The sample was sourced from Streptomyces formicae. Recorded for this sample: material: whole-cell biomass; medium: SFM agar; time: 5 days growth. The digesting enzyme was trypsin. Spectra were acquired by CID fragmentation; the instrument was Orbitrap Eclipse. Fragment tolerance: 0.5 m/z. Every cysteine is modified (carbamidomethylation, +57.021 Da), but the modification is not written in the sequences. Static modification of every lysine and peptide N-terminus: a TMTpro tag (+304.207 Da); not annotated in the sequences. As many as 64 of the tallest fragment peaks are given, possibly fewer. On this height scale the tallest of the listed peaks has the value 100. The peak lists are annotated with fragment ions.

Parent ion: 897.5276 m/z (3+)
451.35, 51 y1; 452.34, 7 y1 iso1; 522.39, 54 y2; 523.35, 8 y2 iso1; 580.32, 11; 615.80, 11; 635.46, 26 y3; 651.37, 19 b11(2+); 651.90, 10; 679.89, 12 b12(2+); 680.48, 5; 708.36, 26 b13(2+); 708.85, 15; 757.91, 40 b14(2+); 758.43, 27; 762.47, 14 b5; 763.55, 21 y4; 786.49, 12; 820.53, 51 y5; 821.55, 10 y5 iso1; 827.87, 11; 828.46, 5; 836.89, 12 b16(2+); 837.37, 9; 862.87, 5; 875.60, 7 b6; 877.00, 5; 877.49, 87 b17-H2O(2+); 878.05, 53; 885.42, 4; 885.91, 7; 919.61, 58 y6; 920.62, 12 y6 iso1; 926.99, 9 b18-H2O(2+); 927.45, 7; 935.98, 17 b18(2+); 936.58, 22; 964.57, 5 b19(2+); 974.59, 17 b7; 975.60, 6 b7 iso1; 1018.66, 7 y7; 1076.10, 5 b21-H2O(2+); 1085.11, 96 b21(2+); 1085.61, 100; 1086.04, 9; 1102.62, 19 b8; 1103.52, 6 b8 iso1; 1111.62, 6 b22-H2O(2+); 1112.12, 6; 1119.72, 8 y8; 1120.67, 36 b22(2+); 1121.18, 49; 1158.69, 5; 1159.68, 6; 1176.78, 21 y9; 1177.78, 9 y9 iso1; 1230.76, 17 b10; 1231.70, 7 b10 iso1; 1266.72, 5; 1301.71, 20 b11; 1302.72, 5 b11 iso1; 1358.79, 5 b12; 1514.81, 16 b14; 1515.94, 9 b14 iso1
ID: AGETVLVQGAAGGVGTVVGQLAK
Confidence in the match: confident
PTMs: only the fixed ones
Mass error: -0.5 ppm
Share of listed intensity explained: 68%
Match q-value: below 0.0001
Source protein: Quinone oxidoreductase (KY5_4594c, A0A291QDC8)
Observed mass: 2689.561 Da
Order taken from the database: A1-V5, G9-A10